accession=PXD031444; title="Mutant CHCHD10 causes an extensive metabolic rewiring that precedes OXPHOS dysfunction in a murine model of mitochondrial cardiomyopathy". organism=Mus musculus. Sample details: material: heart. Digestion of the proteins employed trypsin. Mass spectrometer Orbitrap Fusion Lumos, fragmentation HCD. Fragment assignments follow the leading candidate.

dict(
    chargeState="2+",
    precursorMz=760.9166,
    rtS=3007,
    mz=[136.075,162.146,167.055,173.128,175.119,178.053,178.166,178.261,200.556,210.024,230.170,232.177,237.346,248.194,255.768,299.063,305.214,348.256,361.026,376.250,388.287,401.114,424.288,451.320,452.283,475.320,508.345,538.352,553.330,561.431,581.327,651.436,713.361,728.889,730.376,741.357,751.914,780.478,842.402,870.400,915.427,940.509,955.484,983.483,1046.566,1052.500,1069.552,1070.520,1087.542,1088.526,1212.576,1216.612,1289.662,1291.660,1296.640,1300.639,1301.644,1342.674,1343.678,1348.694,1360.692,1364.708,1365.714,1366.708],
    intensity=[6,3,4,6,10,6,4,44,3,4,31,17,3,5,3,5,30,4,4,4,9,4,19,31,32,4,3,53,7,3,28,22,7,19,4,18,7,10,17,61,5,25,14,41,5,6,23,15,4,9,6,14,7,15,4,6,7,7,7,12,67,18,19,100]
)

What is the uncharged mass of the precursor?
The calculation (m/z − 1.00728) × 2 returns 1519.819 Da.

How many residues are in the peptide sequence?
7 residues long.

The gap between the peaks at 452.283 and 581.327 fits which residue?
Difference 129.044, in line with glutamate (E) (residue mass 129.043).

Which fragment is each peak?
y1 +K(tmtpro): 451.320
y2 +S: 538.352
y3 +I: 651.436
y4 +E: 780.478
y5 +C(cam): 940.509
y6 +E: 1069.552
b1 +(tmtpro)-F: 452.283
b2 +E: 581.327
b3 +C(cam): 741.357
b4 +E: 870.400
b5 +I: 983.483
b6 +S: 1070.520
b6-H2O: 1052.500
a1: 424.288
a2: 553.330
a3: 713.361
a4: 842.402
a5: 955.484
p-H2O(2+): 751.914
whole tag: 305.214

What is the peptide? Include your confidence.
(tmtpro)-FEC(cam)EISK(tmtpro)
Assignment confidence: firm, 99%

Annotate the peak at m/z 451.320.
The m/z 451.320 peak is y1, meaning the last residue (K), charge 1+.

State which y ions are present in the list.
y1, y2, y3, y4, y5 and y6.

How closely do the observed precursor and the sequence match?
The calculated value is m/z 760.9174, and the resulting error is -1.0 ppm.